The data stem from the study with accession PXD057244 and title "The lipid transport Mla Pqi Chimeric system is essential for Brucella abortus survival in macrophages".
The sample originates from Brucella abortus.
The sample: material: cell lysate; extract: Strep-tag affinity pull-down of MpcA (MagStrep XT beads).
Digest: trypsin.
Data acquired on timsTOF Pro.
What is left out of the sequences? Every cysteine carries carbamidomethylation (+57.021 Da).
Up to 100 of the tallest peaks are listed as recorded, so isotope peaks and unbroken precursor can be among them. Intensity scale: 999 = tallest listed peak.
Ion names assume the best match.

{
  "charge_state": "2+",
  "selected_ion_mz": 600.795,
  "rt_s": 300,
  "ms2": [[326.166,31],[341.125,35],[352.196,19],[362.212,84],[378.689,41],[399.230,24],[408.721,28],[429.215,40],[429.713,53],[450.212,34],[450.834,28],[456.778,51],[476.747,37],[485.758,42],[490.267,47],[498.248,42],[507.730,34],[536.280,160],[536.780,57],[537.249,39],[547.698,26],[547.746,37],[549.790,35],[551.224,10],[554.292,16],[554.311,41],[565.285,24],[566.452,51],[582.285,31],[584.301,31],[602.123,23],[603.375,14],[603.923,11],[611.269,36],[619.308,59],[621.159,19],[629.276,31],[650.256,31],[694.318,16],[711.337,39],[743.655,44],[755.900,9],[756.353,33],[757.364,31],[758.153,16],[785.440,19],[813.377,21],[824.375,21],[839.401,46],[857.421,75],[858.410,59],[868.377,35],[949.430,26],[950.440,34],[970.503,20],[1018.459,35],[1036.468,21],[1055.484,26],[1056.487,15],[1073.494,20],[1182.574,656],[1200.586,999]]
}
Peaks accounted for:
362.212 y4
490.267 y5
619.308 y6
378.689 y7^2+
857.421 y8
429.215 y8^2+
970.503 y9
485.758 y9^2+
536.280 y10^2+
582.285 b5
711.337 b6
839.401 b7
476.747 y9-18^2+
949.430 b9-18
950.440 b9-17
1036.468 b10-18
536.780 y10^2+ iso1
Putative IDs: {"ETITHEQAGSK": "99%"}
Mods: none | Molecular formula: C49H81N15O20 | Theoretical neutral mass: 1199.5782 Da | Intensity explained: 23% | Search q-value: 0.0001 | Measured neutral mass: 1199.575 Da | Order not shown by the fragments: A8-K11